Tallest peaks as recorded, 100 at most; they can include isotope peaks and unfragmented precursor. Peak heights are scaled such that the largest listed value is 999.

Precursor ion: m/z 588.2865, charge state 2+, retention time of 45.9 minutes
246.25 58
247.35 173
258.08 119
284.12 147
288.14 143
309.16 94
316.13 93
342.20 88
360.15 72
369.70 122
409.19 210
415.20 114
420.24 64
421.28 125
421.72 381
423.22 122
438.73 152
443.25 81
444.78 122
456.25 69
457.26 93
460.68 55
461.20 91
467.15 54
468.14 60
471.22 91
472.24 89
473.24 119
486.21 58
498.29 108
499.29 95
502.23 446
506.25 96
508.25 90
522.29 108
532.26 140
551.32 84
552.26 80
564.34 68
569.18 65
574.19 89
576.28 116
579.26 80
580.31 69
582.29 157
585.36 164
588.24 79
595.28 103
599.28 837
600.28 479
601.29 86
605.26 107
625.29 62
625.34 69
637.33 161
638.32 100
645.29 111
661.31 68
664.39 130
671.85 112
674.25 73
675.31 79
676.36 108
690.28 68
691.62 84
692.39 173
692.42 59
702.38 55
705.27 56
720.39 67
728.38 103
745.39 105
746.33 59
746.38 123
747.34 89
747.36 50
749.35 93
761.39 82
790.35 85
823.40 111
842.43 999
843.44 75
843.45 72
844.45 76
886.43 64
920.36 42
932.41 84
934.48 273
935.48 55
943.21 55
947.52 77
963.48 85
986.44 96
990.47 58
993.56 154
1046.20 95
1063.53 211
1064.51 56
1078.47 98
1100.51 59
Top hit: ADFPC[Carbamidomethyl]LLDPK
Confidence: 0.45
Observed mass: 1174.558 Da
Matched peaks: b3-H2O+ 316.13 | y7++ 421.72 | y5+ 585.36 | y6+ 745.39 | y7+ 842.43 | y7+ isotope 843.44 | b8+ 932.41

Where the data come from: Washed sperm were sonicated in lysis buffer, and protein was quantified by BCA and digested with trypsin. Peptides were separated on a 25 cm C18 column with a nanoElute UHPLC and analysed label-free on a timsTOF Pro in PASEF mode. Recorded for this sample: organism: Macaca fascicularis; material: sperm. Proteins were cut into peptides with trypsin. Acquisition was done on timsTOF Pro.